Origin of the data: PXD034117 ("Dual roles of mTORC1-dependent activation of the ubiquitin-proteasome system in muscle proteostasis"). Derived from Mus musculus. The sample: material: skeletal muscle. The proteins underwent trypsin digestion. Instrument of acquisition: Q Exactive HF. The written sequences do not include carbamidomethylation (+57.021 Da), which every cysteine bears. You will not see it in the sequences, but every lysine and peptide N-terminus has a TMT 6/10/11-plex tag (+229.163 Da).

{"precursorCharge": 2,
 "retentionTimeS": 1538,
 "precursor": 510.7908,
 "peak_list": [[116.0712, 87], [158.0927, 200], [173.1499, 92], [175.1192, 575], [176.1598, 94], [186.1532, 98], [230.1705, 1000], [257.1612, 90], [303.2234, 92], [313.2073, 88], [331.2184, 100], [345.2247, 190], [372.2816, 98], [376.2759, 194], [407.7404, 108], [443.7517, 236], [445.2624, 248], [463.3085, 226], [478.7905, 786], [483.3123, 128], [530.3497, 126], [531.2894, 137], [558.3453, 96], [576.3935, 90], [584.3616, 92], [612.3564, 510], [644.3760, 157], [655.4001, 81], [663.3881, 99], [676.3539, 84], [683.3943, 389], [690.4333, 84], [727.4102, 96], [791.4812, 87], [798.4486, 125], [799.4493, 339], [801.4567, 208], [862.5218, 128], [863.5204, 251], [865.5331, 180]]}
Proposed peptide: M(ox)LGEAVR
Probability: 98%
Chemical formula: C40[13C]4H78N11[15N]O13S
Mass error: +3.3 ppm
Matched intensity: 52%
Cleavages seen: 4 of 6
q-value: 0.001
From protein: Ryanodine receptor 1 (Ryr1, E9PZQ0)
Protein positions: 1816-1822
Species: Mus musculus
Measured neutral mass: 1019.567 Da
Peak labels:
175.1192 → y1
345.2247 → y3
531.2894 → y5
644.3760 → y6
676.3539 → b4
158.0927 → y1-17
257.1612 → y2-17
483.3123 → b3-64
612.3564 → b4-64
683.3943 → b5-64
478.7905 → precursor-64^2
230.1705 → intact tag